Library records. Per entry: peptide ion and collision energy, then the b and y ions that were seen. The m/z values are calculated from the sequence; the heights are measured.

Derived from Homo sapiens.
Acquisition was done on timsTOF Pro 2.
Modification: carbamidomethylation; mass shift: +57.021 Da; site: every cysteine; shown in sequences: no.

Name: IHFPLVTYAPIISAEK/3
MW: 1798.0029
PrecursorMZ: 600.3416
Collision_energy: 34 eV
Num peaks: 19
251.150 521 b2+
347.193 707 y3+
379.226 999 y7++
398.219 459 b3+
404.739 248 b7++
434.225 527 y4+
496.277 385 y9++
547.309 217 y5+
608.355 608 b5+
660.393 602 y6+
707.424 323 b6+
757.445 614 y7+
808.472 310 b7+
828.483 304 y8+
971.535 242 b8+
991.546 279 y9+
1042.572 56 b9+
1092.594 180 y10+
1304.746 509 y12+

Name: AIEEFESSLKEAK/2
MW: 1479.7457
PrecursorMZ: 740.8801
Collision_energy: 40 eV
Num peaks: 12
314.171 668 b3+
347.193 458 y3+
443.214 406 b4+
475.287 608 y4+
675.404 593 y6+
719.325 248 b6+
762.436 999 y7+
891.478 503 y8+
1038.547 421 y9+
1167.589 323 y10+
1263.610 623 b11+
1296.632 300 y11+

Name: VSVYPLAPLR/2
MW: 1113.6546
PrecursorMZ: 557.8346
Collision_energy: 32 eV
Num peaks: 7
286.176 539 b3+
456.293 494 y4+
569.377 539 y5+
666.430 999 y6+
829.493 517 y7+
928.561 253 y8+
1015.594 201 y9+

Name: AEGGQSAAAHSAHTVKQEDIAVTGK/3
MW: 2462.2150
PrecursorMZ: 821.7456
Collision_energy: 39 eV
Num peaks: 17
315.130 519 b4+
352.203 502 y7++
475.287 308 y5+
672.295 86 b8+
713.388 337 y13++
752.369 999 b16++
816.398 451 b17++
832.441 548 y8+
896.471 582 y17++
931.990 291 y18++
960.500 417 y9+
967.508 388 y19++
1011.024 131 y20++
1038.460 394 b12+
1088.595 228 y10+
1132.075 411 y23++
1187.663 457 y11+

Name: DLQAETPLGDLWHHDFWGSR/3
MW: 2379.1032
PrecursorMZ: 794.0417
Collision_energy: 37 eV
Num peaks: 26
229.118 336 b2+
357.177 429 b3+
428.214 307 b4+
452.707 395 y7++
505.252 229 y4+
521.236 556 y8++
557.257 253 b5+
614.276 590 y9++
652.320 336 y5+
658.304 356 b6+
670.818 468 y10++
756.842 331 y12++
767.347 356 y6+
813.384 341 y13++
861.910 999 y14++
864.902 521 b15++
904.406 58 y7+
912.434 312 y15++
976.956 575 y16++
1012.474 517 y17++
1041.465 385 y8+
1059.987 341 b18++
1076.503 214 y18++
1227.544 531 y9+
1340.628 268 y10+
1512.677 224 y12+

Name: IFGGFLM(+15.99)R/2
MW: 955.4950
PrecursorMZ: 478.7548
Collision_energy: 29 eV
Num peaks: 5
435.238 999 y3+
582.307 482 y4+
635.355 670 b6+
696.350 940 y6+
843.418 776 y7+

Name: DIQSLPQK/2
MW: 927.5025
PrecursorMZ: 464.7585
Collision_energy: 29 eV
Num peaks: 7
275.171 316 y2+
357.177 375 b3+
372.224 999 y3+
444.209 300 b4+
485.308 341 y4+
572.340 770 y5+
700.399 720 y6+

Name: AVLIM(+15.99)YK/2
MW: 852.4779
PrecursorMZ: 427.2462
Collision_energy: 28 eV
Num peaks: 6
310.176 365 y2+
457.212 432 y3+
570.296 898 y4+
683.380 999 y5+
707.380 517 b6+
782.448 415 y6+

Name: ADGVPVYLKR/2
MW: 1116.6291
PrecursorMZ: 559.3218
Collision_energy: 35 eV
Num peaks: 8
244.093 289 b3+
303.214 352 y2+
416.298 136 y3+
539.282 61 b6+
579.361 196 y4+
678.430 269 y5+
775.482 999 y6+
931.572 130 y8+

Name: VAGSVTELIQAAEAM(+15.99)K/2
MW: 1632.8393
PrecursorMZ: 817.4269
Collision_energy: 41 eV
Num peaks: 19
315.166 251 b4+
414.235 999 b5+
494.228 836 y4+
565.265 530 y5+
636.302 408 y6+
644.325 380 b7+
757.409 415 b8+
764.361 462 y7+
870.493 265 b9+
877.445 347 y8+
990.529 326 y9+
998.552 387 b10+
1069.589 360 b11+
1119.571 380 y10+
1220.619 578 y11+
1269.668 550 b13+
1319.688 428 y12+
1340.706 61 b14+
1463.741 353 y14+

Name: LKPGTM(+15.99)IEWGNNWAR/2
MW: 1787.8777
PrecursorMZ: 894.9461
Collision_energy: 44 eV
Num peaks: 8
339.239 958 b3+
717.343 235 y6+
757.428 540 b7+
886.470 999 b8+
903.422 367 y7+
1032.465 265 y8+
1145.549 560 y9+
1547.706 836 y13+

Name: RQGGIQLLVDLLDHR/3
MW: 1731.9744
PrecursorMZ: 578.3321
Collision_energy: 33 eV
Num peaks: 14
312.178 605 y2+
342.188 445 b3+
399.210 569 b4+
490.780 729 y8++
512.294 350 b5+
540.289 999 y4+
640.353 591 b6+
653.373 547 y5+
753.437 992 b7+
768.400 306 y6+
866.521 299 b8+
867.468 642 y7+
980.552 146 y8+
1093.636 481 y9+

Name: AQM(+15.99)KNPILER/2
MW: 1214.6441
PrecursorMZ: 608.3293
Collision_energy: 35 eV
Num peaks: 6
304.162 536 y2+
627.382 528 y5+
741.425 999 y6+
869.520 275 y7+
1016.556 319 y8+
1041.540 210 b9+